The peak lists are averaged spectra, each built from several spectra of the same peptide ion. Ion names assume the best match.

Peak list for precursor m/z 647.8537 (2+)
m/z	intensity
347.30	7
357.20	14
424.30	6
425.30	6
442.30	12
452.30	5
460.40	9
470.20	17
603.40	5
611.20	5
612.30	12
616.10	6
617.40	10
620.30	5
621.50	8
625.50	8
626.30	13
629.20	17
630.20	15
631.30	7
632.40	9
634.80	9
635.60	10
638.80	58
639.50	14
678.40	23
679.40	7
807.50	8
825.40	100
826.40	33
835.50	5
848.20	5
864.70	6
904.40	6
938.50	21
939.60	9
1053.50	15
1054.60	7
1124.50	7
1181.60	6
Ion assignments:
825.40 y7+
638.80 parent-H2O++
826.40 y7+ 13C
678.40 b6-NH3+
938.50 y8+
470.20 b4+
357.20 y3+ or b3+
442.30 a4+
939.60 y8+ 13C
807.50 y7-H2O+
679.40 b6-NH3+ 13C
452.30 b4-H2O+
Rank 1: VQEIPQDQLPK, probability 0.90
Modified residues: none
Theoretical neutral mass: 1293.6929 Da
Matched intensity: 56%
Bond coverage: 2 of 10
Source protein: Nucleus-vacuole junction protein 2 (nvj2, O94464)
Protein positions: 75-85
Organism: Schizosaccharomyces pombe
Order taken from the database: V1-E3, P5-K11

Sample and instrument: The material is from Schizosaccharomyces pombe. Fragmentation was carried out by CID. Fragment m/z values are accurate only to about 0.5.